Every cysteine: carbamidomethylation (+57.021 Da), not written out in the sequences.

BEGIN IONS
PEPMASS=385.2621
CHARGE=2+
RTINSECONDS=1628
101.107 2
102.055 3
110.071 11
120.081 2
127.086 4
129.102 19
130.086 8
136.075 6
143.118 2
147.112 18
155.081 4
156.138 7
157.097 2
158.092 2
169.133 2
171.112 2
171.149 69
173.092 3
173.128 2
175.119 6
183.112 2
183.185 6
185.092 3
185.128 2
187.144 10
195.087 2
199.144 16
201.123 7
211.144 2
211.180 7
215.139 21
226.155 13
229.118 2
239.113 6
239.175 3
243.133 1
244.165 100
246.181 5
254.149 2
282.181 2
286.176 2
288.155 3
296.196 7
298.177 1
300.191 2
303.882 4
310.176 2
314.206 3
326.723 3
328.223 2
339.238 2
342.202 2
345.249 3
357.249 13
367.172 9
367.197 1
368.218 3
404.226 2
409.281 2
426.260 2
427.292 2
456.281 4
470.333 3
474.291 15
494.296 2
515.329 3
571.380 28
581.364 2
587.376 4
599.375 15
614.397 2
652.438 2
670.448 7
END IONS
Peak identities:
m/z 244.165: y2
m/z 171.149: a2
m/z 571.380: y5
m/z 215.139: internal TI
m/z 129.102: y1-H2O
m/z 147.112: y1
m/z 199.144: b2
m/z 226.155: y2-H2O
m/z 357.249: y3
m/z 187.144: internal TI-CO
m/z 130.086: y1-NH3
m/z 296.196: internal VTI-H2O
m/z 670.448: y6
m/z 201.123: internal VT
m/z 470.333: y4
m/z 314.206: internal VTI
m/z 326.723: y6-H2O++
m/z 328.223: internal TII
m/z 652.438: y6-H2O
m/z 173.128: internal VT-CO
m/z 300.191: b3
m/z 101.107: imm K
m/z 183.112: internal VT-H2O
m/z 282.181: b3-H2O
m/z 339.238: y3-H2O
m/z 211.144: internal IP
m/z 427.292: internal VTII
First choice: VVTIIPK, 99%
Mods: none
Monoisotopic mass: 768.5109 Da
Share of listed intensity explained: 68%
Backbone bonds with an ion: 6 of 6
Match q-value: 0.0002
Taxon: Homo sapiens
Neutral mass: 768.510 Da
Residues whose order the peaks leave open: none

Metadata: Biological source: Homo sapiens. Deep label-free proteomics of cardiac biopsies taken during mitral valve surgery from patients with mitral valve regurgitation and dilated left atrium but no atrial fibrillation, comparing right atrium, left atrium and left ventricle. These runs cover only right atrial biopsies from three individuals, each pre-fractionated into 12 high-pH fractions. Enzyme: trypsin. The instrument in this experiment was Q Exactive; ions were fragmented by HCD.